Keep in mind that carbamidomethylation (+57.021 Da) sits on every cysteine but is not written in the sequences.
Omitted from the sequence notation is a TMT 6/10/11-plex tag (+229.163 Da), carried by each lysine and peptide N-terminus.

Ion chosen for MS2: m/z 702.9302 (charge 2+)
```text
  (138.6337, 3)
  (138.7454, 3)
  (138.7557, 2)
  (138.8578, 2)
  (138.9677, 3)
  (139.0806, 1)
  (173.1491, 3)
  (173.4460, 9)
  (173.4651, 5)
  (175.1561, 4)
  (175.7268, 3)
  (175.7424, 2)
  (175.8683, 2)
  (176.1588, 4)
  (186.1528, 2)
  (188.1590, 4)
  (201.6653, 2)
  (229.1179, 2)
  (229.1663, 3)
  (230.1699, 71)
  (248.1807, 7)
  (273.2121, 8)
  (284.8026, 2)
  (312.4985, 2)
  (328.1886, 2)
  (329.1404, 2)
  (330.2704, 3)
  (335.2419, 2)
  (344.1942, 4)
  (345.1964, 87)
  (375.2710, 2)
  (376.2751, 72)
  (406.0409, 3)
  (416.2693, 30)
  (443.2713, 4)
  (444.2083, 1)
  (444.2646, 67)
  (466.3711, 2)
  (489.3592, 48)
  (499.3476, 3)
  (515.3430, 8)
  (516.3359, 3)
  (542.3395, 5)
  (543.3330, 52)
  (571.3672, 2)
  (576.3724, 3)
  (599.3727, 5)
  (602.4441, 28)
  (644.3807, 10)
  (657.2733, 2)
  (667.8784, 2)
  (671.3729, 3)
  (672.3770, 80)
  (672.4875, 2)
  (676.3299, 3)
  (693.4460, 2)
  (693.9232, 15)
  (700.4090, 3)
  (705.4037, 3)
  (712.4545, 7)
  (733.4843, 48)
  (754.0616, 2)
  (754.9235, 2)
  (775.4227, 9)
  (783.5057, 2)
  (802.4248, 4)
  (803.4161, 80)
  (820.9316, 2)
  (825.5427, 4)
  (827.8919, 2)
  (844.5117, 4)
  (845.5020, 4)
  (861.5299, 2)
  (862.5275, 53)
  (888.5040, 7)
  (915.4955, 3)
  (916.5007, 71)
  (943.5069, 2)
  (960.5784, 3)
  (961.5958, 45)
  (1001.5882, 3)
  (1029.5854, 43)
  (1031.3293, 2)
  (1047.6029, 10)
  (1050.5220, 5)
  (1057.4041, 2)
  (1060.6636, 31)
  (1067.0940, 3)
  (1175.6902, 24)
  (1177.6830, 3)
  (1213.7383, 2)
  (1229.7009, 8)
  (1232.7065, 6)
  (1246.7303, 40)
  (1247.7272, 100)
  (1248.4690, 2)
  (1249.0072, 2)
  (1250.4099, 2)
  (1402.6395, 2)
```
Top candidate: DVVEMLLK
Estimated probability: 99%
Theoretical neutral mass: 1403.8464 Da | Precursor mass error: -0.4 ppm | Bonds covered: 7 of 7 | Precursor neutral mass: 1403.846 Da | Residues whose order the peaks leave open: none
Fragment annotation:
int. VE	229.12
intact tag	230.17
int. VVE	328.19
b1	345.20
y1	376.28
a2	416.27
b2	444.26
y2	489.36
a3	515.34
b3	543.33
y3	602.44
a4	644.38
b4	672.38
parent-H2O 2+	693.92
y4	733.48
a5	775.42
b5	803.42
y5-H2O	844.51
y5-NH3	845.50
y5	862.53
a6	888.50
b6	916.50
y6	961.60
a7	1001.59
b7	1029.59
y7	1060.66

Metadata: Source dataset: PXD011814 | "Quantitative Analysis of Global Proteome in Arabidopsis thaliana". The origin of the sample is Arabidopsis thaliana. Experimental condition: material: seedling. Peptides were generated by digestion with trypsin. The instrument in this experiment was Q Exactive; ions were fragmented by HCD.